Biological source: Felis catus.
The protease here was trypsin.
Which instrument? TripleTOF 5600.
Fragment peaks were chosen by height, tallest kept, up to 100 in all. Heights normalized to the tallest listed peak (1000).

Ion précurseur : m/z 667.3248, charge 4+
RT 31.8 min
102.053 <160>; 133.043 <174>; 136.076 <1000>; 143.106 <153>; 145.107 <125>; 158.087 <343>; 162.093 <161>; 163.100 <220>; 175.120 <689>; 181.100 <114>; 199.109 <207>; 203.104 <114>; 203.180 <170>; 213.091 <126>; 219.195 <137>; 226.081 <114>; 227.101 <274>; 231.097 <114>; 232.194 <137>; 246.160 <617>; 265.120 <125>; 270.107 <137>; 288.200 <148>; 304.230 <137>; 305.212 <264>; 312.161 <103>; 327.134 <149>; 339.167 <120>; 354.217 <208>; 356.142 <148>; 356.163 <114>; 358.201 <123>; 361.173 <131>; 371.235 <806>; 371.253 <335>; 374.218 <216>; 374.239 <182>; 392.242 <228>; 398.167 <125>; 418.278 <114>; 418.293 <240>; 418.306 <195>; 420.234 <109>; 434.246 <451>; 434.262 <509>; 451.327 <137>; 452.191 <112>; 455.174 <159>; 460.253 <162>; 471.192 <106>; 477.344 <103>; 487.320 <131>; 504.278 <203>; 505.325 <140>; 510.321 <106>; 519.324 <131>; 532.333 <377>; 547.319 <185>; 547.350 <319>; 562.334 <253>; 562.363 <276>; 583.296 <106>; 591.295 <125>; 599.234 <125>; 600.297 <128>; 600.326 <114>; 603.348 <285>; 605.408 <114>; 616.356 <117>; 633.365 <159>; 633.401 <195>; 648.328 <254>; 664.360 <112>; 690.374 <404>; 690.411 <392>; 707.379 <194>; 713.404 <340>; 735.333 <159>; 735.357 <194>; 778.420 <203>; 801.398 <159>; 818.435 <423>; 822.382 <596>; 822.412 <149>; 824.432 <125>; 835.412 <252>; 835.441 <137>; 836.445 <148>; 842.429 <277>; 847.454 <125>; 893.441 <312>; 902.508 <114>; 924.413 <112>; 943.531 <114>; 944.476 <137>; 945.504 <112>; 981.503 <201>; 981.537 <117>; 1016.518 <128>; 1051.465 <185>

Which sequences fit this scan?
1. (itraq8)-SLGAGPDNAPEENEYQSVESIR: 99%

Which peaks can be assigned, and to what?
y1 175.120
y2 288.200
y4 504.278
y5 603.348
y6 690.374
y7 818.435
y8 981.503
b1 392.242
b2 505.325
b5 690.411
b8 1016.518
y7-NH3 801.398
b2-H2O 487.320
internal GPD 270.107
internal PEE 356.142
internal PDNA 398.167
Imm-E 102.053
Imm-Y 136.076
whole tag 305.212